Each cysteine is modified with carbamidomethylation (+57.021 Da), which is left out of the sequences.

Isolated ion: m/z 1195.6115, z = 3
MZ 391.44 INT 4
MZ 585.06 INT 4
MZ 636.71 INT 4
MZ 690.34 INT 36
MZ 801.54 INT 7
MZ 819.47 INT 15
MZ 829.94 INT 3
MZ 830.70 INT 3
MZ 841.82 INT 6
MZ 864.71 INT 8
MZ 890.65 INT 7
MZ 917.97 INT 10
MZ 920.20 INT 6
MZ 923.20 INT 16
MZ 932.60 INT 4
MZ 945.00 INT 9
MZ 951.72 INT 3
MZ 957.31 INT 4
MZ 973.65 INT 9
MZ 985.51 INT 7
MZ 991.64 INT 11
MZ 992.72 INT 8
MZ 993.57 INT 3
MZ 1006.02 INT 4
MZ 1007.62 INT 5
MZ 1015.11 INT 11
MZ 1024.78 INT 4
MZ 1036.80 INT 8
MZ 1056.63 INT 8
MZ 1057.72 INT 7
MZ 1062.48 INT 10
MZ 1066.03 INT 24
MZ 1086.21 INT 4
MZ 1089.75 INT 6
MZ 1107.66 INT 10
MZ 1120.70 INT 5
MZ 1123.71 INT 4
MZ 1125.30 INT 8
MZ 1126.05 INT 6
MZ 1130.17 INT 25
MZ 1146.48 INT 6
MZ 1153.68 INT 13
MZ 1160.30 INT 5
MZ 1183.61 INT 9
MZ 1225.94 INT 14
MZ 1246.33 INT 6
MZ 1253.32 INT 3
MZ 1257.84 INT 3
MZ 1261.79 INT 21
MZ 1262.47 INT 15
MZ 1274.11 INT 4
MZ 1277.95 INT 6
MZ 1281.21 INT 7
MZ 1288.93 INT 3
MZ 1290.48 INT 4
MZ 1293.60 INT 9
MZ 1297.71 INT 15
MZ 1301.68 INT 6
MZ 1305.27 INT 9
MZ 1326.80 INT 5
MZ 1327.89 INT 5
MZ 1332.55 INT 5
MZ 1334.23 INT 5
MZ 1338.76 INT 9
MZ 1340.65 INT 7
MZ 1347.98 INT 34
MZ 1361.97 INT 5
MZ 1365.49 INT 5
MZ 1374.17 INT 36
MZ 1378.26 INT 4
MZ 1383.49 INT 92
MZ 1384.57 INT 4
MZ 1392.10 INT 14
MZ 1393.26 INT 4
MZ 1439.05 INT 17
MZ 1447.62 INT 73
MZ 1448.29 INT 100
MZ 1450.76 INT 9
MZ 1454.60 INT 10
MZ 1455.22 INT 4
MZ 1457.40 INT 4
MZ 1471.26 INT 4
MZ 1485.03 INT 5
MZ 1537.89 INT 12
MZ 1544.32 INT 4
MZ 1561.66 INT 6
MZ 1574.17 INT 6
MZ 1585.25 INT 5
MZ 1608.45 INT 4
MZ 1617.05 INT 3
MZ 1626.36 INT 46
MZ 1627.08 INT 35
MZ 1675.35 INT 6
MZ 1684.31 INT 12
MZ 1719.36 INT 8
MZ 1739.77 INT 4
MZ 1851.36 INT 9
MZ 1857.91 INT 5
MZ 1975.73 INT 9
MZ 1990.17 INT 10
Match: VKVENHYDFQDIASVVALTQTYATAEPFIDAK at M+1 (leaning); else VKVEN(+0.98)HYDFQDIASVVALTQTYATAEPFIDAK (doubtful); else VKVENHYDFQ(+0.98)DIASVVALTQTYATAEPFIDAK (doubtful)
Protein match: Synapsin-2 (SYN2, A0AAA9SUQ0); Protein positions: 283-314
Assignments, taking the likeliest candidate: y_6 690.34, y_7-H2O 801.54, y_7 819.47, y_8 890.65, y_17²⁺ 920.20, b_16²⁺ 923.20, y_9-H2O 973.65, b_8 985.51, y_9 991.64, y_9 iso1 992.72, b_18²⁺ 1015.11, y_10 1062.48, b_19²⁺ 1066.03, y_22-H2O²⁺ 1153.68, b_22²⁺ 1261.79, y_12 1326.80, y_12 iso1 1327.89, b_24-H2O²⁺ 1338.76, b_24²⁺ 1347.98, b_25-H2O²⁺ 1374.17, b_25²⁺ 1383.49, b_26²⁺ 1447.62, y_13 1454.60, y_14-H2O 1537.89, b_29²⁺ 1626.36, b_30²⁺ 1684.31, b_31²⁺ 1719.36

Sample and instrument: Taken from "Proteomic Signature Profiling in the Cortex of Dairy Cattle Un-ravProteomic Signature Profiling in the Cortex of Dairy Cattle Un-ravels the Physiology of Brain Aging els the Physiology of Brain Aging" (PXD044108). Origin (species): Bos taurus. Experimental condition: material: brain cortex; health: healthy; treatment: aged (16-24 years). Digestion of the proteins employed trypsin. The measurements used LTQ Orbitrap as the mass spectrometer and CID for fragmentation. The fragment scans are low resolution (about ±0.5 m/z).